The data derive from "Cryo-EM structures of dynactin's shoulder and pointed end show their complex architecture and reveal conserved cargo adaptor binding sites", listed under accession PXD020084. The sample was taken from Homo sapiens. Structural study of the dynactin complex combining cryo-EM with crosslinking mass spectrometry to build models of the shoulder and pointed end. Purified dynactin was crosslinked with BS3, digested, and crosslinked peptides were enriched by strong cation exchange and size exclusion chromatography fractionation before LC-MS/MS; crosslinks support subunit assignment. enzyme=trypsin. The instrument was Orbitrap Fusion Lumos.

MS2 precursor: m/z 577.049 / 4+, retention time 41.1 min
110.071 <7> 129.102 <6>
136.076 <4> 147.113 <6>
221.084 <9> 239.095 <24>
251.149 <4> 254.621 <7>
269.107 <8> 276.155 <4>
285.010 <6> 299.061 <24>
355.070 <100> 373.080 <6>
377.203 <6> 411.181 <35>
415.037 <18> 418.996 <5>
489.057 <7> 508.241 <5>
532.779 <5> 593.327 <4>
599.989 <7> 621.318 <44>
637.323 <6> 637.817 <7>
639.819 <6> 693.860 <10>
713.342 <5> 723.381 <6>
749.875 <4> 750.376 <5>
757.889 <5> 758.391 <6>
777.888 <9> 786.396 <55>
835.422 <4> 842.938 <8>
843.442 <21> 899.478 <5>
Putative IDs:
  HMAAPLIGQLTRHEIEMTEK (99%)
Modifications: none
Molecular formula: C99H165N29O30S2
Monoisotopic mass: 2304.1719 Da
Bond coverage: 14 of 19
Precursor neutral mass: 2304.167 Da
Marked peaks: immonium H (110.07); y1-H2O (129.10); y1 (147.11); b5(2+) (254.62); b2 (269.11); y2 (276.16); y3 (377.20); b4 (411.18); b5 (508.24); a6 (593.33); b16(3+) (599.99); b6 (621.32); y10(2+) (637.32); y11(2+) (693.86); y19(3+) (723.38); y6 (750.38); y12(2+) (757.89); y12(2+) M+1 (758.39); y13-NH3(2+) (777.89); y13(2+) (786.40); y14(2+) (842.94); b16(2+) (899.48)